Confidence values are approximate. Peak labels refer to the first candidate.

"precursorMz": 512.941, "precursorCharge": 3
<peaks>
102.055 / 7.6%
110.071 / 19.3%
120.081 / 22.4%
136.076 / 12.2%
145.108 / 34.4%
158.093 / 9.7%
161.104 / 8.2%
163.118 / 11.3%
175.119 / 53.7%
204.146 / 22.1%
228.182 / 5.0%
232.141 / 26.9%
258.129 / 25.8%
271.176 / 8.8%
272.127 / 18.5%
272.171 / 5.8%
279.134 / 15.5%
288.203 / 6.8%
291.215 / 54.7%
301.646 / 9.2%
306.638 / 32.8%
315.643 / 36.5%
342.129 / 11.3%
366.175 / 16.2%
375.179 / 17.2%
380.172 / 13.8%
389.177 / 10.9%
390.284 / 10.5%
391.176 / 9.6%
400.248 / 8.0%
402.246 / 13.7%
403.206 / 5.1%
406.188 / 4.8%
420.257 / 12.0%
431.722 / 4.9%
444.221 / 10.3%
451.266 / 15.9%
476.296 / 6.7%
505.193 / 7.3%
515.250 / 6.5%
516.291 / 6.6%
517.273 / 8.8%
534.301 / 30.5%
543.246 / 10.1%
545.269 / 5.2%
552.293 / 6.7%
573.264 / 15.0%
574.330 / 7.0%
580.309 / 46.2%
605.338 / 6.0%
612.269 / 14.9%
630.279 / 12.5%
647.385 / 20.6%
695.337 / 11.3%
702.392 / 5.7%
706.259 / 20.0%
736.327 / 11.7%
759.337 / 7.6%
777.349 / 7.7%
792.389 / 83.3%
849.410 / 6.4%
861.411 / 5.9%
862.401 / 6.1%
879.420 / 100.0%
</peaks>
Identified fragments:
m/z 291.215: y(1) +K[iTRAQ4plex]
m/z 420.257: y(2) +E
m/z 534.301: y(3) +N
m/z 647.385: y(4) +I
m/z 406.188: b(2) +[iTRAQ4plex]-TC[Carbamidomethyl]
m/z 543.246: b(3) +H
m/z 272.127: b(3)++
m/z 630.279: b(4) +S
m/z 315.643: b(4)++
m/z 777.349: b(5) +F
m/z 389.177: b(5)++
m/z 402.246: y(2)-H2O
m/z 516.291: y(3)-H2O
m/z 517.273: y(3)-NH3
m/z 612.269: b(4)-H2O
m/z 306.638: b(4)-H2O++
m/z 759.337: b(5)-H2O
m/z 380.172: b(5)-H2O++
m/z 515.250: a(3)
m/z 102.055: imm E
m/z 110.071: imm H
m/z 120.081: imm F
m/z 145.108: intact tag
Likeliest peptide: [iTRAQ4plex]-TC[Carbamidomethyl]HSFIINEK[iTRAQ4plex] 0.99
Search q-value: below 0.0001 | Organism: Mus musculus | Measured neutral mass: 1535.801 Da | Stretches of unproven order: T1-C2

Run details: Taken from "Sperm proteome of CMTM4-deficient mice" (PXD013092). In terms of species, the sample is from Mus musculus. Sample conditions: material: sperm; itraq mix: Cmtm4 knockout and wild type. The peptides come from proteins digested with trypsin. The instrument in this experiment was Q Exactive.